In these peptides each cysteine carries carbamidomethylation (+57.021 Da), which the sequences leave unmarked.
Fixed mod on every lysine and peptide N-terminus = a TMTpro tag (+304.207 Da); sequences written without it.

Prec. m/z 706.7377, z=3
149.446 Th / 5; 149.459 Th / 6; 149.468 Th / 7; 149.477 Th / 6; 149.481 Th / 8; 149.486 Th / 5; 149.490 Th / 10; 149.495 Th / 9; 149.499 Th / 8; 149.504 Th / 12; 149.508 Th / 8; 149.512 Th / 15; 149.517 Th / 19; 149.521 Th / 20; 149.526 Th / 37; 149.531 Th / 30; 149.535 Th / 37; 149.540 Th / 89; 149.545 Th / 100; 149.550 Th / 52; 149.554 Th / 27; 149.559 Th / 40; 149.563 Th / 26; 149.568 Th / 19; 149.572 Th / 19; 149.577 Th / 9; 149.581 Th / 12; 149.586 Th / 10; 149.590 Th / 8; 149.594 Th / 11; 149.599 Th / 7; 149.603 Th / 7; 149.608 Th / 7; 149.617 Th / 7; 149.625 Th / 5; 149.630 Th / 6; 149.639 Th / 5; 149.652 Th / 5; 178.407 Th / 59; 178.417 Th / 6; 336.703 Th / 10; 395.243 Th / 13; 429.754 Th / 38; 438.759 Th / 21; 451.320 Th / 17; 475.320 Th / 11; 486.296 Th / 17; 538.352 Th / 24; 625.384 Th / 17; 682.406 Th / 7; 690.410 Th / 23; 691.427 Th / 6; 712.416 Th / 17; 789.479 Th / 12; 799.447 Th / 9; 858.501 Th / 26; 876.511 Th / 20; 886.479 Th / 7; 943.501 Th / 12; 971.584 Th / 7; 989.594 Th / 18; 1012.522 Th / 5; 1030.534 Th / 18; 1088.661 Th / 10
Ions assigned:
858.50,b6-H2O
538.35,y2
690.41,b4
876.51,b6
1030.53,y8
989.59,b7
625.38,y3
712.42,y4
451.32,y1
943.50,y7
789.48,b5
475.32,b2
1088.66,b8
799.45,y5
971.58,b7-H2O
886.48,y6
1012.52,y8-H2O
Putative peptide: LGSQVSLVSGSSSSSK [0.99]
Mods: only the fixed ones; Matched intensity: 22%; Bonds covered: 13 of 15; Protein match: Protein KIBRA (WWC1, Q8IX03); Position in protein: 139-154; Taxon: Homo sapiens; Precursor neutral mass: 2117.191 Da

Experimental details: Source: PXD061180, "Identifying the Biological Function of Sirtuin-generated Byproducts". The sample was obtained from Homo sapiens. HCT116 NP-40 lysates treated 30 min with 1 mM metabolite or water, heated 48-58 °C, soluble fraction pooled, SP3 trypsin/LysC digestion, TMTpro labelling, basic RP fractionation (12 fractions), nanoLC-MS/MS on Orbitrap Fusion Lumos, HCD MS2. Experimental condition: strain: HCT116; material: cell lysate; extract: soluble fraction after 48-58 °C heat gradient; multiplexed treatments: water control, O-acetyl-ADP-ribose, ADP-ribose, nicotinamide, NAD, AMP (1 mM each). Digestion protease: trypsin. Recorded with HCD fragmentation (instrument: Orbitrap Fusion Lumos).